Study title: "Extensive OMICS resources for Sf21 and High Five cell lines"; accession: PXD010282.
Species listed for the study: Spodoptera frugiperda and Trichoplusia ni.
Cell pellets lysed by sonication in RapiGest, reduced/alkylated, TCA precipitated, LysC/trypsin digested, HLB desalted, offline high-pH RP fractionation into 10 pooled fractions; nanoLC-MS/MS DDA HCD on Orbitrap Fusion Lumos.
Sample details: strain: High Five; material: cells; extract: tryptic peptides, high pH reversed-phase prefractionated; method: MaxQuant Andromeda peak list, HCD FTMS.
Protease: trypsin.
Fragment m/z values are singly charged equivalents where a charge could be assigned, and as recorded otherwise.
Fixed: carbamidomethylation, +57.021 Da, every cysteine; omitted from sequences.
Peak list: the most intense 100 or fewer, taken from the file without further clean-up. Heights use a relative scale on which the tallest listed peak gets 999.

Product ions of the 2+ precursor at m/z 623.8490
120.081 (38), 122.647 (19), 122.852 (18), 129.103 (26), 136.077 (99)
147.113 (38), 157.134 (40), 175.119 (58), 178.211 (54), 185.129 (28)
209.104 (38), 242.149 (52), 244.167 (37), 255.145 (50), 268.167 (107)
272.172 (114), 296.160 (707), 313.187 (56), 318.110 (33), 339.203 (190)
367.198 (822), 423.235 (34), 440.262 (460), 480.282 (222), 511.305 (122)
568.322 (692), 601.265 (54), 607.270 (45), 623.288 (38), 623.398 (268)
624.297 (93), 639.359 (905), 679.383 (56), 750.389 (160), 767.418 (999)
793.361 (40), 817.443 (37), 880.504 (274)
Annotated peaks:
LA-CO internal 157.13
y1 175.12
LA internal 185.13
LQ internal 242.15
y2-NH3 255.15
a3 268.17
y2 272.17
b3 296.16
ALQ internal 313.19
a4 339.20
b4 367.20
y4-NH3 423.24
y4 440.26
b5 480.28
y5 511.31
y6 568.32
y7 639.36
b7 679.38
y8-NH3 750.39
y8 767.42
y9 880.50
Possible identities: {"[Gln->pyro-Glu]-QLAALQAGAPAPR": "firm, 99%"}
Modified residues: cyclisation to pyroglutamate on the N-terminus; Chemical formula: C55H91N17O16; Calculated mass: 1245.6830 Da; Explained intensity: 86%; Backbone bonds with an ion: 9 of 12; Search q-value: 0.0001; Order not fixed by the main ion series: Q1-A3, P10-A11